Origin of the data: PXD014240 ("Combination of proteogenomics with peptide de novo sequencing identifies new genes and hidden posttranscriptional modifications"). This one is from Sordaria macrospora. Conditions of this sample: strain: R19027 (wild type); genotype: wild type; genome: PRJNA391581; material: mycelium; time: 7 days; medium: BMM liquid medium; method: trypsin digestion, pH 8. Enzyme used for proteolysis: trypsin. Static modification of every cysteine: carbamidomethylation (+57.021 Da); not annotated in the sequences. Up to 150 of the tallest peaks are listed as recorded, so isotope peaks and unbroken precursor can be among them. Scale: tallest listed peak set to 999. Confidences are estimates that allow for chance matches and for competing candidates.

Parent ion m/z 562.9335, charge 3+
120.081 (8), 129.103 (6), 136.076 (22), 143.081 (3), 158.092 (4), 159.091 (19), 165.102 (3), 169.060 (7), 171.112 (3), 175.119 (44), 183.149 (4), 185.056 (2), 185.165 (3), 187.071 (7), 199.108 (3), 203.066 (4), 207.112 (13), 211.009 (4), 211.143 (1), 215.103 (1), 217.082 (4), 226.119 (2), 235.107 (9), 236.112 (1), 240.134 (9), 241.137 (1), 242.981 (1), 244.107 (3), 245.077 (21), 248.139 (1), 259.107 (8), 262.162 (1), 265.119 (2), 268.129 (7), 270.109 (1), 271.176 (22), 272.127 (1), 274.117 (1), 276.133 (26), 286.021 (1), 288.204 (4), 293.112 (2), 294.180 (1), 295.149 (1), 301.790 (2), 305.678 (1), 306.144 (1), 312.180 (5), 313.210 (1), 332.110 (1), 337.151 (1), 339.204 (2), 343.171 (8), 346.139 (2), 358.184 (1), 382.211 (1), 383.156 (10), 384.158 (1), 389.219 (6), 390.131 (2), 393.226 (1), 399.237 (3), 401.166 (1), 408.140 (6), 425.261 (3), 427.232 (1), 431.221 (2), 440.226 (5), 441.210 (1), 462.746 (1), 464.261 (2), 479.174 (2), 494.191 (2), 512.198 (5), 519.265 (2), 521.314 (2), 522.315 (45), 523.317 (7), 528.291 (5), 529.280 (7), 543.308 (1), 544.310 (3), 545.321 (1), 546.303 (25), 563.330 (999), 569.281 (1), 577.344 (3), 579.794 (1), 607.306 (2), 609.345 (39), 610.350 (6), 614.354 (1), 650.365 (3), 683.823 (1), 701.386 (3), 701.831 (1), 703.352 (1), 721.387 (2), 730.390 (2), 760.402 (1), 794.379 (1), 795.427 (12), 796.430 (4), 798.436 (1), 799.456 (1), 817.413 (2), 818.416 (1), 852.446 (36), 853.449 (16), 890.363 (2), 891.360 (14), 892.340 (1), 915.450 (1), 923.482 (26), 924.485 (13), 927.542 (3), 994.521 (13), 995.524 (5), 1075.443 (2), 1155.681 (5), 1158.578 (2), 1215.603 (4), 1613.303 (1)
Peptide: EGVDEYAAGWSPLHR, very high
Mods: none; Molecular formula: C75H107N21O24; Monoisotopic mass: 1685.7798 Da; Error: -0.7 ppm; Share of listed intensity explained: 25%; Order not shown by the fragments: E1-G2, V3-D4, E5-Y6
Assigned peaks: 136.076 is immonium Y; 143.081 is int AA; 158.092 is y1-NH3; 159.091 is immonium W; 169.060 is b2-H2O; 175.119 is y1; 183.149 is int PL-CO; 187.071 is b2; 207.112 is int YA-CO; 211.143 is int PL; 215.103 is int VD; 217.082 is int DE-CO; 235.107 is int YA; 236.112 is int YA 13C; 244.107 is int GW; 245.077 is int DE; 265.119 is int EY-CO; 268.129 is b3-H2O; 274.117 is int WS; 293.112 is int EY; 295.149 is y2-NH3; 306.144 is int YAA; 312.180 is y2; 383.156 is b4-H2O; 384.158 is b4-H2O 13C; 390.131 is int DEY-H2O; 401.166 is b4; 408.140 is int DEY; 425.261 is y3; 479.174 is int DEYA; 512.198 is b5-H2O; 522.315 is y4; 523.317 is y4 13C; 609.345 is y5; 610.350 is y5 13C; 795.427 is y6; 796.430 is y6 13C; 852.446 is y7; 853.449 is y7 13C; 923.482 is y8; 924.485 is y8 13C; 994.521 is y9; 995.524 is y9 13C